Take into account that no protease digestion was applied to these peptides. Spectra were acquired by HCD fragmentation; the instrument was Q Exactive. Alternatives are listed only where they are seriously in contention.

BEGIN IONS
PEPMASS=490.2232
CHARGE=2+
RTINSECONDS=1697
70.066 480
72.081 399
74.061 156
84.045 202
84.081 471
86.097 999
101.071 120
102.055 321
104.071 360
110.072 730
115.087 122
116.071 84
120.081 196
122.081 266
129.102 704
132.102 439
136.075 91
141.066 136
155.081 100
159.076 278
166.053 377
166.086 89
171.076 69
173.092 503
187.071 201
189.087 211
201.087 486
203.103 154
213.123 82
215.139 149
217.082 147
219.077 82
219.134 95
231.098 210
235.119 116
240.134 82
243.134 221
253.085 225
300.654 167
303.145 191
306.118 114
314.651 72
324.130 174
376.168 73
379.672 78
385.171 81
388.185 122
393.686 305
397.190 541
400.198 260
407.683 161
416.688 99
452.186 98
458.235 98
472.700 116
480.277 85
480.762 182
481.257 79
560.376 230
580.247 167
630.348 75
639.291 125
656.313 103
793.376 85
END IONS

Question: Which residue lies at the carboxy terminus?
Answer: F, phenylalanine.

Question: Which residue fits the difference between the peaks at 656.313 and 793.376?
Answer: gap=137.063; residue=histidine (H); residue mass=137.059

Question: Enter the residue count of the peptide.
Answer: The peptide is 8 residues long.

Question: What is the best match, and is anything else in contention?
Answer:
- GEHQQPHF (high, 99%)

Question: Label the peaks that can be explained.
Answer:
110.072 imm H
397.190 y6++
70.066 imm P
102.055 imm E
159.076 a2
400.198 y3
84.045 imm E-H2O
187.071 b2
120.081 imm F
303.145 y2
324.130 b3
580.247 b5
407.683 b7++
639.291 y5-NH3
101.071 imm Q
306.118 b3-H2O
656.313 y5
452.186 b4
166.086 y1
793.376 y6

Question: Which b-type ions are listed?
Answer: b2, b3, b4, b5 and b7.